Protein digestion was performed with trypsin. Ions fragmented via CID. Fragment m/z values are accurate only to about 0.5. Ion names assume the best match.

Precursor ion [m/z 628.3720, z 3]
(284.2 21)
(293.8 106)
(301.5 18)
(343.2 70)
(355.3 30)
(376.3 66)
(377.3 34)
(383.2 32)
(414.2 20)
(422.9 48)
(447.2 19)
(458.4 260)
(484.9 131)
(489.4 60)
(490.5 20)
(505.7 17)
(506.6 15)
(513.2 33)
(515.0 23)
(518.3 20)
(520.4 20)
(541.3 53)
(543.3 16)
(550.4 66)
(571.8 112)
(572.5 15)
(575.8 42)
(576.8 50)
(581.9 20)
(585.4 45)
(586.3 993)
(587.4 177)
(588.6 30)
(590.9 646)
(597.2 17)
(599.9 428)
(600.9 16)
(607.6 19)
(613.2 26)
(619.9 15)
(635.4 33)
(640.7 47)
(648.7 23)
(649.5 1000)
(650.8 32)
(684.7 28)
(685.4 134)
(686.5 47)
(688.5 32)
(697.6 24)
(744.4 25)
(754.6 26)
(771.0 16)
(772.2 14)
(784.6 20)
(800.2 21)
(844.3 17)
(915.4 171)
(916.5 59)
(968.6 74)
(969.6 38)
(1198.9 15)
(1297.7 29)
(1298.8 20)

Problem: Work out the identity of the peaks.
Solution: 293.8: y3++; 343.2: b1; 376.3: y1; 422.9: b5++; 458.4: b6++; 484.9: y7++; 489.4: y2; 490.5: y2 M+1; 541.3: b8-H2O++; 550.4: b8++; 586.3: y3; 587.4: y3 M+1; 590.9: b9-H2O++; 599.9: b9++; 649.5: b10++; 685.4: y4; 686.5: y4 M+1; 754.6: b12++; 784.6: y5; 915.4: b6; 916.5: b6 M+1; 968.6: y7; 969.6: y7 M+1; 1297.7: b10; 1298.8: b10 M+1

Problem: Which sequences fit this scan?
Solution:
1) [+229.1629]-LGHC[+57.0215]FAPSVVPLK[+229.1629] | confident

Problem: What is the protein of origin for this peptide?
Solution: Ras GTPase-activating-like protein IQGAP3 (IQGAP3, Q86VI3), residues 71 to 83.

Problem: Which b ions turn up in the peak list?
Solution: b1, b5, b6, b8, b9, b10 and b12.

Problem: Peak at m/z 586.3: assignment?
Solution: At m/z 586.3 the ion is y3, which denotes the last 3 residues (PLK), charge 1+.